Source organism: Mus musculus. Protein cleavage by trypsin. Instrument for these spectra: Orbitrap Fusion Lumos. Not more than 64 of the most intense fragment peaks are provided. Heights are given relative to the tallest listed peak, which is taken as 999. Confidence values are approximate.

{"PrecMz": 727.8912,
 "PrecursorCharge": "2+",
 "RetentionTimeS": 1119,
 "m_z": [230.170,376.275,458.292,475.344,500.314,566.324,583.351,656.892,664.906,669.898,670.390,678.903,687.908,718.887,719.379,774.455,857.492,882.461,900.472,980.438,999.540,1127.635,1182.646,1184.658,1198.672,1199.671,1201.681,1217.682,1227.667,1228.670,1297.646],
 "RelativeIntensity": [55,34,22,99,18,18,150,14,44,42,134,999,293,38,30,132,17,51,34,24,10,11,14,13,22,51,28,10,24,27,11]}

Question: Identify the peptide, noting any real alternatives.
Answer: {"(+229.16)-NRT(+79.97)PSDVK(+229.16)": "98%"}

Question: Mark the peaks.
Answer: 230.170: tag ion; 376.275: y1; 475.344: y2; 500.314: b2; 583.351: b3-H3PO4; 678.903: prec-H3PO4 2+; 718.887: prec-H2O 2+; 719.379: prec-NH3 2+; 774.455: y5; 857.492: y6-H3PO4; 882.461: b6-H3PO4; 980.438: b6

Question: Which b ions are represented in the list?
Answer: b2 and b6.